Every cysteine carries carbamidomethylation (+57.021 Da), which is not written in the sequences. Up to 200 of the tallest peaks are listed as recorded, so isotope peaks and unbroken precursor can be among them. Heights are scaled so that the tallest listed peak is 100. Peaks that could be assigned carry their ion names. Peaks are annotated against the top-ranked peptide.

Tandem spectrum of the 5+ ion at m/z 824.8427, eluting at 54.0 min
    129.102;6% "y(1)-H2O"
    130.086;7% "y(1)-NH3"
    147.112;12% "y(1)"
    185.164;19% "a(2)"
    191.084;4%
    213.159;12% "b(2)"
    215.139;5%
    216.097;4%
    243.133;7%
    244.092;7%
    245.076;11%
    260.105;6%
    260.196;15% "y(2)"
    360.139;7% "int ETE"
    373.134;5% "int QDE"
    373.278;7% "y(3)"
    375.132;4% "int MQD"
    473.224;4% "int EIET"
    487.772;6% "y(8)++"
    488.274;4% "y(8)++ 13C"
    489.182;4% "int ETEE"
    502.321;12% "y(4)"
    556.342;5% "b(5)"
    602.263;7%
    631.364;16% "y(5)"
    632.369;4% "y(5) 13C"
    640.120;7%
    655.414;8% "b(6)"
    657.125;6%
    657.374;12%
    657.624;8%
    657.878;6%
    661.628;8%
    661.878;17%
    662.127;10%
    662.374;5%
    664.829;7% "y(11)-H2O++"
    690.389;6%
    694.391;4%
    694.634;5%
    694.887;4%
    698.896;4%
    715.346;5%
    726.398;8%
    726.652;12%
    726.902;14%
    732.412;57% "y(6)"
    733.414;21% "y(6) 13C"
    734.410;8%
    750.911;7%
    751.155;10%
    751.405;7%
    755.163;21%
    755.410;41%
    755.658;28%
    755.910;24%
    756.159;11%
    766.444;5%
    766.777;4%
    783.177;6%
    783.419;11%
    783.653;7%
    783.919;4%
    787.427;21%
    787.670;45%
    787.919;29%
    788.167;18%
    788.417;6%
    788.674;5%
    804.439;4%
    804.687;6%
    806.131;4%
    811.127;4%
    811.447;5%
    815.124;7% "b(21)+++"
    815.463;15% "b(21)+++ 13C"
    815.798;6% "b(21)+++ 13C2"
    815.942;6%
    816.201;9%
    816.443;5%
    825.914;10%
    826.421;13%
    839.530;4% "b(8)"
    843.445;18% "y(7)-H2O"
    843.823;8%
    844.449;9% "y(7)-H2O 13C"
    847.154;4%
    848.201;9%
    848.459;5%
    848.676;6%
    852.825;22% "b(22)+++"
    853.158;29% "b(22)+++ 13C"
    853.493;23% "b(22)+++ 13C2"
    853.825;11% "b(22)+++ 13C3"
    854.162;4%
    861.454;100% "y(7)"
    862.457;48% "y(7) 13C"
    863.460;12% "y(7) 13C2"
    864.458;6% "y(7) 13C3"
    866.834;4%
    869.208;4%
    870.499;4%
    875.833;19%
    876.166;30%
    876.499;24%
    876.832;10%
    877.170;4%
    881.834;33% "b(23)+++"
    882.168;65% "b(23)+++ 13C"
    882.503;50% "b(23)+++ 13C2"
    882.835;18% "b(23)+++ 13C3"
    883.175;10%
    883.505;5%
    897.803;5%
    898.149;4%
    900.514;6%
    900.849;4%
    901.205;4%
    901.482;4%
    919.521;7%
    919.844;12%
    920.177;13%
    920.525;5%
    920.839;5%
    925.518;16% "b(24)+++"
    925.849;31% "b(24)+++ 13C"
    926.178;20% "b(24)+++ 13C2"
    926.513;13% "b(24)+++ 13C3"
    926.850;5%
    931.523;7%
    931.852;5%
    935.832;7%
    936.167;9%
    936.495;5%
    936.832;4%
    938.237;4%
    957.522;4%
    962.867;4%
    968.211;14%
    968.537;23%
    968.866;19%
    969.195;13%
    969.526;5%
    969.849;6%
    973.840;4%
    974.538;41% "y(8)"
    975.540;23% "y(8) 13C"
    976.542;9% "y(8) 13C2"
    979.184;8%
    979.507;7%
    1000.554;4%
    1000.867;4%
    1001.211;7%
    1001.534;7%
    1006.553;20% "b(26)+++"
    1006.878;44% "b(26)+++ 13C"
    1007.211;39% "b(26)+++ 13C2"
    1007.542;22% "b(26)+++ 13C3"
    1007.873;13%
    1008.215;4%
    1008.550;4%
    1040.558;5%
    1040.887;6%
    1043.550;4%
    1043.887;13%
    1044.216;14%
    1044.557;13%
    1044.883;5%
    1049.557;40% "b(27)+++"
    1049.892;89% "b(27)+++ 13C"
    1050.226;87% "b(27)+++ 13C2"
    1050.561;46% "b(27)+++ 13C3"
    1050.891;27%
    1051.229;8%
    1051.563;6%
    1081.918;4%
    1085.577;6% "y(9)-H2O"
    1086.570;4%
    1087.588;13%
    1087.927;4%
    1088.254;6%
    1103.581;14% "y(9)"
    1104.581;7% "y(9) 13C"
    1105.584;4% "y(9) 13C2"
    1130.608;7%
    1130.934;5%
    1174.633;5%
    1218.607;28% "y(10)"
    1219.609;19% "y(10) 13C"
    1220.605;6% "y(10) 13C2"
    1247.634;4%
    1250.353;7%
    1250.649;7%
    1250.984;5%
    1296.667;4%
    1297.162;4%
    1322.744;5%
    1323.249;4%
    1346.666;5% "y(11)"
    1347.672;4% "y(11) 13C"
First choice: VLSQKVIAHSEYQKSKRISIFLSMQDEIETEEIIK
Posterior probability: 99%
Could also be: -
PTMs: none
Calculated monoisotopic mass: 4119.1926 Da
Precursor error: -3.7 ppm
Cleavages seen: 18 of 34
Protein match: 5-formyltetrahydrofolate cyclo-ligase (MTHFS, P49914)
Protein's organism: Homo sapiens
Stretches of unproven order: V1-L2, S3-K5, I7-A8, H9-F21

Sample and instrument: Sample: Homo sapiens. Protein digestion was performed with trypsin. The data were collected using HCD fragmentation.